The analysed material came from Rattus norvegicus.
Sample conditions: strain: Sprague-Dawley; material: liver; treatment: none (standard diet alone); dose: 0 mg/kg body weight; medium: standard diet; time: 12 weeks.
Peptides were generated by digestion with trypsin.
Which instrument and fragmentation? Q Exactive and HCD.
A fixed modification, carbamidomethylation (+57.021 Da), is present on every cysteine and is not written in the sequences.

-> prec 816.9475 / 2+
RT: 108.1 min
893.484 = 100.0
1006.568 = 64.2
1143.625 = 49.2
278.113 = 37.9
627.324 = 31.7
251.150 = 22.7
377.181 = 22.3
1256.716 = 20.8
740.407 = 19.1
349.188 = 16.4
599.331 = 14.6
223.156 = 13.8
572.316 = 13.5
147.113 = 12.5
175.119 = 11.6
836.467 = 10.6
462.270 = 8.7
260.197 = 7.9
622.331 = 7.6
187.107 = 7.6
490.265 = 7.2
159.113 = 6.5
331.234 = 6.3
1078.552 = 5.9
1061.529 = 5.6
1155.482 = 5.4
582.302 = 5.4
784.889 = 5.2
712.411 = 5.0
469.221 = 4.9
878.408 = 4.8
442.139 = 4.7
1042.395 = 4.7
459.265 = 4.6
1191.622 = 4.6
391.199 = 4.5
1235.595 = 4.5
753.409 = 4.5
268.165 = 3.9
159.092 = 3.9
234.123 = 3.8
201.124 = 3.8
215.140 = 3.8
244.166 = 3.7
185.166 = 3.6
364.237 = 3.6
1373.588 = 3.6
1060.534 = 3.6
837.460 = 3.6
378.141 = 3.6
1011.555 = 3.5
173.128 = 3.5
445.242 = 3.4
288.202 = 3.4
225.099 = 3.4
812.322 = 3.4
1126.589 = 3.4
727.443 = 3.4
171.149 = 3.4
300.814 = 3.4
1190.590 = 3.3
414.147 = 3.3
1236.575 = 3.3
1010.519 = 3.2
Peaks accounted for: y1 175.119, int. TI 215.140, int. LH-28 223.156, int. LH 251.150, b3 278.113, y2 288.202, a4 349.188, b4 377.181, y4 459.265, a5 462.270, b5 490.265, y10(2+) 572.316, a6 599.331, y5 622.331, b6 627.324, a7 712.411, b7 740.407, y7 836.467, y8 893.484, y9 1006.568, b10 1011.555, y10-17 1126.589, y10 1143.625, y11 1256.716
Suggested sequence: GGYVLHIGTIYGNLR 0.99
Elemental formula: C75H117N21O20
Theoretical neutral mass: 1631.8784 Da
Precursor mass error: +1.3 ppm
Share of listed intensity explained: 73%
Bonds covered: 10 of 14